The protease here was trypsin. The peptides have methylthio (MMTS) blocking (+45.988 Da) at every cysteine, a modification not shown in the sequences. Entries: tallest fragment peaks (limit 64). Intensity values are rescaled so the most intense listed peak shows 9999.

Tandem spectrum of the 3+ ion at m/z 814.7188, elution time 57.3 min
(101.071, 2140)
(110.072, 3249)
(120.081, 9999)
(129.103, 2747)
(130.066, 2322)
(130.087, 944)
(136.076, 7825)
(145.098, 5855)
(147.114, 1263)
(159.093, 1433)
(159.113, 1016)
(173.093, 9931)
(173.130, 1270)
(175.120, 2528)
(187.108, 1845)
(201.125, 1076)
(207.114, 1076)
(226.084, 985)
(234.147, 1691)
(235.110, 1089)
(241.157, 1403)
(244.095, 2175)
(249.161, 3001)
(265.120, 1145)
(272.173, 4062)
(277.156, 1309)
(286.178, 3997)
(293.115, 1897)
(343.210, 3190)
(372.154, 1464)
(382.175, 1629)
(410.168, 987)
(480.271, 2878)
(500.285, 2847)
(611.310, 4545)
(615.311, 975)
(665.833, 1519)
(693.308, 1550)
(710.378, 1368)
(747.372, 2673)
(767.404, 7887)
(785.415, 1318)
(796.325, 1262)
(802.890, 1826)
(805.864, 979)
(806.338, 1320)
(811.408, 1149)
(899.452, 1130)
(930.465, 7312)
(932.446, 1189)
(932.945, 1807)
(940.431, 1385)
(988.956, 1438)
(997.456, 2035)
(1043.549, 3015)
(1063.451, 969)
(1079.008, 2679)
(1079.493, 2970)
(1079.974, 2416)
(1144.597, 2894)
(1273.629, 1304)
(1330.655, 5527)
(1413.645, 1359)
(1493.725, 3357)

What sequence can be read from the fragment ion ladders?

The neutral mass calculated from the precursor m/z 814.7188 and charge 3+ is 2441.135 Da.

y series, C-terminal residue first, counted from water plus a proton (19.018):
y1 175.120: +156.102 = R
y2 272.173: +97.053 = P
y3 343.210: +71.037 = A
y4 480.271: +137.061 = H
y5 611.310: +131.039 = M
y6 710.378: +99.068 = V
y7 767.404: +57.026 = G
y8 930.465: +163.061 = Y
y9 1043.549: +113.084 = L/I
y10 1144.597: +101.048 = T
y11 1273.629: +129.032 = E
y12 1330.655: +57.026 = G
y13 1493.725: +163.070 = Y
Last y ion to whole peptide (MH+): 948.42 = a gap that this step does not resolve

The b ladder begins at 1.007 (a proton) and is read from the N-terminus:
b2 173.093: +172.086 = possibly A + T (order not shown)
b3 286.178: +113.085 = L/I

Joining the ladders at b 286.178 and y 1493.725: 663.25 = a gap that this step does not resolve

Putting the steps together: <gap 172.086>L<gap 663.25>YGETLYGVMHAPR. This is not a full sequence. L stands for leucine or isoleucine, which have the same mass.

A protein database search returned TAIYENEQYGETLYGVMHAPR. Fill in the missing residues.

172.086: TA, 172.085 by calculation
663.25: YENEQ, 663.250 by calculation
The whole peptide comes to 2441.132 Da, against 2441.135 measured.

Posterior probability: 99%
Assigned peaks:
b2 173.093
y7 767.404
Y immonium 136.076
y8 930.465
a2 145.098
y12 1330.655
y5 611.310
y2 272.173
b3 286.178
y13 1493.725
H immonium 110.072
y3 343.210
y9 1043.549
int. IY-CO 249.161
y10 1144.597
y4 480.271
y18^2 1079.008
y13^2 747.372
y1 175.120
int. EN 244.095
Q immonium 101.071
y17^2 997.456
int. YE 293.115
y14-NH3^2 802.890
y16^2 932.945
y12^2 665.833
int. NEQ 372.154
y17-NH3^2 988.956
y6 710.378
int. IY 277.156
y11 1273.629
y14^2 811.408
int. YE-CO 265.120
int. EN-H2O 226.084